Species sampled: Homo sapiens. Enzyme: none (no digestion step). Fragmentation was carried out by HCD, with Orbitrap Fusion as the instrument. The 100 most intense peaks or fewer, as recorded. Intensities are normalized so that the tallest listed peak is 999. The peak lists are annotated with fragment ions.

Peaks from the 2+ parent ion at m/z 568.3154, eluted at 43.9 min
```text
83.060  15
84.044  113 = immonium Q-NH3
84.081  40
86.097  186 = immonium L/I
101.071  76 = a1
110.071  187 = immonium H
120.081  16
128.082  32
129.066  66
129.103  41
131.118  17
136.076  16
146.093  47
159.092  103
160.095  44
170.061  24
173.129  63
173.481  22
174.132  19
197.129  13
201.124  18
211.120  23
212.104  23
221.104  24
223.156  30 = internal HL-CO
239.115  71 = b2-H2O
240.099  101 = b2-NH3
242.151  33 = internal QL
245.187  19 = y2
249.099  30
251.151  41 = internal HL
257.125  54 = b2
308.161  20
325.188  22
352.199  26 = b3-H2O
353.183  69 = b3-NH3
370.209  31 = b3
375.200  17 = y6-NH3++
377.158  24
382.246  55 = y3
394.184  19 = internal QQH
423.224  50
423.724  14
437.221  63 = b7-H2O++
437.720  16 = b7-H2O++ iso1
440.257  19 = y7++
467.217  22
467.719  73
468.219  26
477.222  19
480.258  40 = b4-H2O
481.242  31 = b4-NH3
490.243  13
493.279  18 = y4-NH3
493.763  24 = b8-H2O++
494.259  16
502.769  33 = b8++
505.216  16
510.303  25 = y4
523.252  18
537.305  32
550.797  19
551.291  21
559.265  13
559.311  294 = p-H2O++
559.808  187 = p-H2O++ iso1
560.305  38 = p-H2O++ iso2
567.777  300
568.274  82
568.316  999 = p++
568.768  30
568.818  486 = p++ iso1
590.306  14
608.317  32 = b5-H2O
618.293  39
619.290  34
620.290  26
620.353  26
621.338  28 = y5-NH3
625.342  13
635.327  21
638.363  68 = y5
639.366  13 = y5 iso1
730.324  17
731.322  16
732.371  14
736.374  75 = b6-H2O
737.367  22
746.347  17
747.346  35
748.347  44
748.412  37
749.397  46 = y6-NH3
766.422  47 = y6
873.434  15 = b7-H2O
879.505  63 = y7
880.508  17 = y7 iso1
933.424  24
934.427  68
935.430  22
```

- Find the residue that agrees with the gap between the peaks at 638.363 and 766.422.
  For a gap of 128.059, the match is glutamine (Q), with residue mass 128.059.

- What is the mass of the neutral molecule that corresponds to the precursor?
  1134.616 Da [(m/z − 1.00728) × 2].

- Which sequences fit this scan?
  QQLQQQHLL, confident

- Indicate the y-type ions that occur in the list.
  y2, y3, y4, y5, y6 and y7.

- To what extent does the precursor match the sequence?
  m/z (calc) = 568.3146; error = +1.5 ppm.

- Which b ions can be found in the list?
  b2, b3 and b8.